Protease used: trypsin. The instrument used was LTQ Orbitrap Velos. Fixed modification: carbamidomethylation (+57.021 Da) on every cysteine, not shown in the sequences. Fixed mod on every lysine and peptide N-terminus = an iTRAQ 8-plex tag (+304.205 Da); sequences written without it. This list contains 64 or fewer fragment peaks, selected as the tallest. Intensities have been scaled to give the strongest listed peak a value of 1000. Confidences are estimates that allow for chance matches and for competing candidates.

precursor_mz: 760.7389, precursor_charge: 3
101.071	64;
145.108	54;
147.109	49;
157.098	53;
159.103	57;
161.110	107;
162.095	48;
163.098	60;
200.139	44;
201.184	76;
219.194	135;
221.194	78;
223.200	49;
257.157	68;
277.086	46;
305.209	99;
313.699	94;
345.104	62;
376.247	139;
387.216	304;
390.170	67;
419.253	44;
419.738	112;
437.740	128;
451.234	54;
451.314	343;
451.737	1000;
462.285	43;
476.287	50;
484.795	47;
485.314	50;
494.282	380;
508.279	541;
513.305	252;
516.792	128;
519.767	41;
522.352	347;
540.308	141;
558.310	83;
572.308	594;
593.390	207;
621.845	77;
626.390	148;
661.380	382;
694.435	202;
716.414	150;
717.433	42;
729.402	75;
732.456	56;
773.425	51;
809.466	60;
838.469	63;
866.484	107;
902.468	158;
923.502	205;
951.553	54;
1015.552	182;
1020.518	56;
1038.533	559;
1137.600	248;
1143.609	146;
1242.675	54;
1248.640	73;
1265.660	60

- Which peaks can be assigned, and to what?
  451.314 is y(1); 522.352 is y(2); 593.390 is y(3); 694.435 is y(4); 809.466 is y(5); 866.484 is y(6); 923.502 is y(7); 1038.533 is y(8); 519.767 is y(8)^2+; 1137.600 is y(9); 1265.660 is y(10); 376.247 is b(1); 513.305 is b(2); 257.157 is b(2)^2+; 626.390 is b(3); 313.699 is b(3)^2+; 773.425 is b(4); 387.216 is b(4)^2+; 902.468 is b(5); 451.737 is b(5)^2+; 1015.552 is b(6); 508.279 is b(6)^2+; 1143.609 is b(7); 572.308 is b(7)^2+; 1242.675 is b(8); 621.845 is b(8)^2+; 1020.518 is y(8)-H2O; 1248.640 is y(10)-NH3; 838.469 is b(5)-CH4SO; 951.553 is b(6)-CH4SO; 485.314 is a(2); 277.086 is int. M(ox)E; 345.104 is int. N(deam)GGD; 390.170 is int. IM(ox)E; 101.071 is imm. Q; 305.209 is intact tag

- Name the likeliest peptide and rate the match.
  AHIM(ox)EIQVN(deam)GGDTAAK - 99%

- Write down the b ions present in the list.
  b1, b2, b3, b4, b5, b6, b7 and b8.

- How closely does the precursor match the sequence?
  The deviation from the calculated m/z of 760.7420 is -4.0 ppm.

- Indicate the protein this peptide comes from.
  60S ribosomal protein L3 (PHATR_13361, B5Y405), residues 176 to 191.

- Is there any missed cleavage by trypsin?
  No missed cleavages.